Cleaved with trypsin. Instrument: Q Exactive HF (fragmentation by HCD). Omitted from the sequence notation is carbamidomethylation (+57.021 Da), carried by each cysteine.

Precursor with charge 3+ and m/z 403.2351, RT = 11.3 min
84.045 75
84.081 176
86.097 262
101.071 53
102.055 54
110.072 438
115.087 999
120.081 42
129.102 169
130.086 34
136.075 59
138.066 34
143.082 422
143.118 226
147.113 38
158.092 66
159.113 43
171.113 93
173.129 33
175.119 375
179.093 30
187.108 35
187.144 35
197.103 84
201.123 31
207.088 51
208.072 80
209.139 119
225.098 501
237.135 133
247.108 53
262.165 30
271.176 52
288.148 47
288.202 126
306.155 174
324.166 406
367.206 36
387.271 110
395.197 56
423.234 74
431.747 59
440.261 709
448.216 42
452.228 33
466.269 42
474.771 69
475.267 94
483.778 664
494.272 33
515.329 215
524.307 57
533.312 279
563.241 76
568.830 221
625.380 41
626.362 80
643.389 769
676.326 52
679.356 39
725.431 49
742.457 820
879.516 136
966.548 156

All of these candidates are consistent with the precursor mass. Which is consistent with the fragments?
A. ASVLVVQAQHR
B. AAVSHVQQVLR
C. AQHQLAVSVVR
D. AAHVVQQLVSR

Candidate B: AAVSHVQQVLR.

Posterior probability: 99%
Peak annotations: 84.045 -> imm. Q-NH3; 86.097 -> imm. L/I; 101.071 -> imm. Q; 110.072 -> imm. H; 115.087 -> a2; 143.082 -> b2; 143.118 -> int(AV-CO); 158.092 -> y1-NH3; 159.113 -> int(VS-CO); 171.113 -> int(AV); 175.119 -> y1; 187.108 -> int(VS); 197.103 -> int(SH-CO); 207.088 -> int(SH-H2O); 209.139 -> int(HV-CO); 225.098 -> int(SH); 237.135 -> int(HV); 271.176 -> y2-NH3; 288.202 -> y2; 306.155 -> int(VSH-H2O); 324.166 -> int(VSH); 387.271 -> y3; 423.234 -> int(VSHV); 431.747 -> y7-NH3²⁺; 440.261 -> y7²⁺; 452.228 -> int(SHVQ); 474.771 -> y8-H2O²⁺; 475.267 -> y8-NH3²⁺; 483.778 -> y8²⁺; 515.329 -> y4; 524.307 -> y9-H2O²⁺; 533.312 -> y9²⁺; 568.830 -> y10²⁺; 626.362 -> y5-NH3; 643.389 -> y5; 725.431 -> y6-NH3; 742.457 -> y6; 879.516 -> y7; 966.548 -> y8